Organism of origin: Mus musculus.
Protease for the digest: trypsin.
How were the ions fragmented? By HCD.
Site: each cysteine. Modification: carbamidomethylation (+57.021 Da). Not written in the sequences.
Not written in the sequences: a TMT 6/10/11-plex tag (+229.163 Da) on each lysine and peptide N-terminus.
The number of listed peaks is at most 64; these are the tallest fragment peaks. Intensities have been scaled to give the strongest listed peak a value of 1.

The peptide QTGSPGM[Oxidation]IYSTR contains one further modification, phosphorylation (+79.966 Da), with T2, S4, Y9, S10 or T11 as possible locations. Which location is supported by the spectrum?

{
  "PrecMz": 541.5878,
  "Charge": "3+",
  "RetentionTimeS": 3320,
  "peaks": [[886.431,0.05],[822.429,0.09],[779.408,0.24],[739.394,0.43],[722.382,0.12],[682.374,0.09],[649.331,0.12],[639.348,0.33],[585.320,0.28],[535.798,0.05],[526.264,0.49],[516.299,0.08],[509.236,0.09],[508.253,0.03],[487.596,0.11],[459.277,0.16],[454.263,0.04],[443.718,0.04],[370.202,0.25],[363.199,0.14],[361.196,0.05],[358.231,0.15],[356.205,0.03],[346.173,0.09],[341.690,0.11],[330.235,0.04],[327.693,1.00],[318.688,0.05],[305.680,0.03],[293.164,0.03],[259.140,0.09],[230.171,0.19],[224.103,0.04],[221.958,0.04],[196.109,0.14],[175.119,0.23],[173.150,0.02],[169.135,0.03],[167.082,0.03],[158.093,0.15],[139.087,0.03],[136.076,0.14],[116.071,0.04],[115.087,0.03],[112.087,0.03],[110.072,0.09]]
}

It sits on S4: QTGS[Phospho]PGM[Oxidation]IYSTR. S4 fits b2 at 459.277 and b3 at 516.299; the alternative, T2, fails to. The evidence from y4 at 526.264 and y5 at 639.348 fits S4 and not Y9. On the basis of y3 at 363.199, y4 at 526.264 and y5 at 639.348, the site that fits is S4, not S10.

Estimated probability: 0.99
Assignments:
  112.087 imm. R-NH3
  136.076 imm. Y
  158.093 y1-NH3
  175.119 y1
  230.171 tag ion
  259.140 y2-NH3
  330.235 a1
  346.173 y3-NH3
  358.231 b1
  363.199 y3
  459.277 b2
  508.253 y4-H2O
  509.236 y4-NH3
  516.299 b3
  526.264 y4
  585.320 b4-H3PO4
  639.348 y5
  682.374 b5-H3PO4
  722.382 y6-CH4SO
  739.394 b6-H3PO4
  779.408 y7-CH4SO
  886.431 b7-H3PO4